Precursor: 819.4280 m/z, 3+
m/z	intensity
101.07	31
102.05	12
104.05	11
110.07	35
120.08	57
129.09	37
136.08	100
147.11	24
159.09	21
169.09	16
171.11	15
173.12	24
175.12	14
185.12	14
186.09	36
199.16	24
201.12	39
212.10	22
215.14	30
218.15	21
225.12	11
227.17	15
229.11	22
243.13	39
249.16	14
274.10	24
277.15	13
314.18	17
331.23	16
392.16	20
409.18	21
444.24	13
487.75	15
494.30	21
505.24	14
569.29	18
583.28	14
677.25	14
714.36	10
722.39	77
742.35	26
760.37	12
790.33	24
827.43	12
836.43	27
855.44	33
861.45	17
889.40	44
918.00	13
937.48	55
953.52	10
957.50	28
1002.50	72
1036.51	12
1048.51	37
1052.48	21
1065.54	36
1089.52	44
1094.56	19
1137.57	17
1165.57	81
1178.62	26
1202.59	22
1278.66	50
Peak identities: y1 = 147.11, y2 = 218.15, y3 = 331.23, y4 = 494.30, y6 = 722.39, y7 = 836.43, y8 = 937.48, y9 = 1065.54, y10 = 1178.62, b2 = 243.13, b6 = 742.35, b7 = 855.44, b8 = 1002.50, b9 = 1165.57, b9^2 = 583.28, b10 = 1278.66, y9-17 = 1048.51, a2 = 215.14, a6 = 714.36, a9 = 1137.57, int(NP) = 212.10, int(LL) = 227.17, int(YL-28) = 249.16, int(YL) = 277.15, int(PMY) = 392.16, imm(Q) = 101.07, imm(M) = 104.05, imm(H) = 110.07, imm(F) = 120.08, imm(Y) = 136.08
Proposed sequence: LEAYQHLFYLLQTNPMYLAK
Estimated confidence: 0.99
Modifications: none
Elemental formula: C117H174N26O30S
Precursor error: +0.5 ppm
Backbone bonds with an ion: 14 of 19
Taxon: Gallus gallus
Neutral mass: 2455.262 Da

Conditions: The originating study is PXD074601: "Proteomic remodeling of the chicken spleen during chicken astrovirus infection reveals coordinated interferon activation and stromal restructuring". The sample was taken from Gallus gallus. Proteolysis was carried out with trypsin. The measurements were made on Q Exactive.